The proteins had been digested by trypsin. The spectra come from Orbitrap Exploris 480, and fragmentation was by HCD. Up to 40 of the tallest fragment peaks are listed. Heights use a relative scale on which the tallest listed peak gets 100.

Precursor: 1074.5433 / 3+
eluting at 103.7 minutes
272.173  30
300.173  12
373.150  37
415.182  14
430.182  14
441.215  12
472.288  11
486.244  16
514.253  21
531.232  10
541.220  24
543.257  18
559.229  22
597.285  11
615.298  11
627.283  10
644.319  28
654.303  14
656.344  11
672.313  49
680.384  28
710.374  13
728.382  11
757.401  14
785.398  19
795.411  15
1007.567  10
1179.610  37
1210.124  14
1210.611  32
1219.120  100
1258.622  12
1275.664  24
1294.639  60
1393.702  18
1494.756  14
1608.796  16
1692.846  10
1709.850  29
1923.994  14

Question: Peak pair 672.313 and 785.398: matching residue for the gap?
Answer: Gap: 113.085 | Match: leucine or isoleucine (L/I) | Residue mass: 113.084

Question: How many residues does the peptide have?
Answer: Residue count: 29.

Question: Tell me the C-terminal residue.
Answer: It is arginine (R).

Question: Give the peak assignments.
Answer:
y2: 272.173
int. WL: 300.173
b3: 373.150
int. PTSE: 415.182
y4: 472.288
int. PTSEV: 514.253
a4: 531.232
b4-18: 541.220
b4: 559.229
int. PTSEVT: 615.298
a5: 644.319
b5-18: 654.303
b5: 672.313
y6: 680.384
a6: 757.401
b6: 785.398
y7: 795.411
y9: 1007.567
y11: 1179.610
y23-17^2: 1210.611
y23^2: 1219.120
y24^2: 1275.664
y12: 1294.639
y13: 1393.702
y14: 1494.756
y15: 1608.796
y16: 1709.850
y18: 1923.994

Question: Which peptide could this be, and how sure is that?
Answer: EGWWLIPTSEVTLTNTVN(deam)GDLVDHASLPR
ID confidence: 99%

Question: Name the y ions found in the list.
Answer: y2, y4, y6, y7, y9, y11, y12, y13, y14, y15, y16, y18, y23 and y24.